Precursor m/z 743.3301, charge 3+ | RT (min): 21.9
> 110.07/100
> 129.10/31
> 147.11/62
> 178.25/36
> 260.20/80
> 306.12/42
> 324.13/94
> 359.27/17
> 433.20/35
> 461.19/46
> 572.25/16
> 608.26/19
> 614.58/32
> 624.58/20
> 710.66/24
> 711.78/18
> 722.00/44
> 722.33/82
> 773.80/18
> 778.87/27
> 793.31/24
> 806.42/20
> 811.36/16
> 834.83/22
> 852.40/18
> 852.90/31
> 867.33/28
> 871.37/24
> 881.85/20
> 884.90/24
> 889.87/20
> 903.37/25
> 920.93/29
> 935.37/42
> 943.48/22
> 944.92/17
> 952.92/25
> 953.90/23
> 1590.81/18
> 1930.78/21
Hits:
1. GEHHFSQSM[Oxidation]NNHYM[Oxidation]HVIK 99%
Formula: C95H138N30O29S2
Precursor error: -0.1 ppm
Intensity explained: 59%
Bond coverage: 9 of 17
Peak assignments: y1 at 147.11; y2 at 260.20; y3 at 359.27; y6 at 806.42; y7 at 943.48; b3 at 324.13; b4 at 461.19; b5 at 608.26; b12++ at 711.78; b13++ at 793.31; b15++ at 935.37; y1-H2O at 129.10; b3-H2O at 306.12; a4 at 433.20; precursor-CH4SO+++ at 722.00; imm H at 110.07; precursor-CH4SO+++ 13C at 722.33

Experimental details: Organism: Prevotella intermedia ATCC 25611 = DSM 20706. Sample conditions: strain: ATCC 25611. For digestion, trypsin was used. Instrument of acquisition: Orbitrap Fusion Lumos.